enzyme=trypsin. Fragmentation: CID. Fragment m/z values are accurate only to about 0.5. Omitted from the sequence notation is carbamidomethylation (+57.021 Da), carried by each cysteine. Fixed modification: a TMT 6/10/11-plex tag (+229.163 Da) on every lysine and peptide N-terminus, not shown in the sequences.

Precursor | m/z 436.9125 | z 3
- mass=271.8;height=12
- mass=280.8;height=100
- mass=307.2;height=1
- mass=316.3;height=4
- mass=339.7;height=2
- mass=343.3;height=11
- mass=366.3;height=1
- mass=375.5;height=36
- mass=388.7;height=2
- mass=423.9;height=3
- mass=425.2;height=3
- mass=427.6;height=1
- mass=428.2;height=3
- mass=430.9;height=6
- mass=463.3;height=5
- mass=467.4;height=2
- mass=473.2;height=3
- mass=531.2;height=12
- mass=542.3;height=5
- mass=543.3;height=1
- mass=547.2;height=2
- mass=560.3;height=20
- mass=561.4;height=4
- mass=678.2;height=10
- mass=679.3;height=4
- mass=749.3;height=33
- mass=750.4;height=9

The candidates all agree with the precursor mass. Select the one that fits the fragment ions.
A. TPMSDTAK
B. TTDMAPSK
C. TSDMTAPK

Option B: TTDMAPSK. The number of matched b and y ions is 3 for A, 7 for B and 2 for C.

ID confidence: 98%
Marked peaks: y3++ 280.8, b5++ 375.5, b5 749.3, y3 560.3, b4 678.2, b5 isotope 750.4, y2 463.3, y3-H2O 542.3, y3 isotope 561.4, y4++ 316.3, b4 isotope 679.3, b6++ 423.9, b4++ 339.7, b3 547.2, y3-H2O isotope 543.3